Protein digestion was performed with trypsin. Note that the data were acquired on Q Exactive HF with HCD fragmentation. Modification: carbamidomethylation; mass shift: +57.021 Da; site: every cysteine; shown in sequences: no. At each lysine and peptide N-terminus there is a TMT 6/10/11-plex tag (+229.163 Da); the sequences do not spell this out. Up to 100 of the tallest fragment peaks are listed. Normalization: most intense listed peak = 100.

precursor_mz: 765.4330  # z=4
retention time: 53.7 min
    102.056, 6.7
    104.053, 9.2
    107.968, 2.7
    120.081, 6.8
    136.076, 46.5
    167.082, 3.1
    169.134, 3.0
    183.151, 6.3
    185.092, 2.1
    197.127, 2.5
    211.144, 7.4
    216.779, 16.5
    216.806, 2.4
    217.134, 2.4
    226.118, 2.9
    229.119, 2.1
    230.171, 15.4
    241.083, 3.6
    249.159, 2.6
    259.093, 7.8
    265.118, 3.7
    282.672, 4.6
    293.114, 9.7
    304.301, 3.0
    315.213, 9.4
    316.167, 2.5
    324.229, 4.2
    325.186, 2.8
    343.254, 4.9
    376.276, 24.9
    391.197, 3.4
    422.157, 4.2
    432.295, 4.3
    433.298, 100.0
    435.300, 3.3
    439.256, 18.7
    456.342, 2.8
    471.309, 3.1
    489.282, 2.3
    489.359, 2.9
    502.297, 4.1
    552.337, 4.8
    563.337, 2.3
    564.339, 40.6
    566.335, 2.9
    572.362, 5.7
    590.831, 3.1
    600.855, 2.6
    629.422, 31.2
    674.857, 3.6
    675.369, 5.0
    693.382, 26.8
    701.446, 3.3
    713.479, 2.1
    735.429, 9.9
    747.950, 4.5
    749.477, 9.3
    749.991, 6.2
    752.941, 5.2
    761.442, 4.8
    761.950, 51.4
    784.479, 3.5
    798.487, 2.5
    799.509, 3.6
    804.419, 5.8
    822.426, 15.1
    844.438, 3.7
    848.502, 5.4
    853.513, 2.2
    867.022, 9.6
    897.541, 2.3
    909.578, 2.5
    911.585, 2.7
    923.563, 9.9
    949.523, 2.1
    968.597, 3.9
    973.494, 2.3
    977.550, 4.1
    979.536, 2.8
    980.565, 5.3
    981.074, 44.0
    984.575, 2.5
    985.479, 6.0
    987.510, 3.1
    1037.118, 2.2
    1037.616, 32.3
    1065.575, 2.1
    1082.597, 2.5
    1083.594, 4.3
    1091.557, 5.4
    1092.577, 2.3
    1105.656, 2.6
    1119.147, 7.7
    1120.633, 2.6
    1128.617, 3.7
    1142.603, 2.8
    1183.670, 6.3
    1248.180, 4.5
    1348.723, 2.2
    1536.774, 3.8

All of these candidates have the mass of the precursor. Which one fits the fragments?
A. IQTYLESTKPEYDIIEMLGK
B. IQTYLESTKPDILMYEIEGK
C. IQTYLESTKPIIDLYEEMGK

C
Totals of matched b and y ions: 9 for A, 10 for B and 21 for C.

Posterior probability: 99%
Interpreted peaks: 102.056 [imm. E], 104.053 [imm. M], 136.076 [imm. Y], 183.151 [int PI-CO], 211.144 [int PI], 229.119 [int ID], 230.171 [intact tag], 241.083 [int EE-H2O], 259.093 [int EE], 265.118 [int TY], 282.672 [y3^2+], 293.114 [int YE], 324.229 [int PII], 343.254 [b1], 376.276 [y1], 422.157 [int YEE], 433.298 [y2], 439.256 [int PIID], 471.309 [b2], 552.337 [int PIIDL], 564.339 [y3], 572.362 [b3], 675.369 [y4-H2O], 693.382 [y4], 735.429 [b4], 752.941 [b9-H2O^2+], 761.950 [b9^2+], 804.419 [y5-H2O], 822.426 [y5], 848.502 [b5], 867.022 [b11^2+], 923.563 [b12^2+], 977.550 [b6], 981.074 [b13^2+], 985.479 [y6], 1037.616 [b14^2+], 1119.147 [b15^2+], 1183.670 [b16^2+], 1248.180 [b17^2+]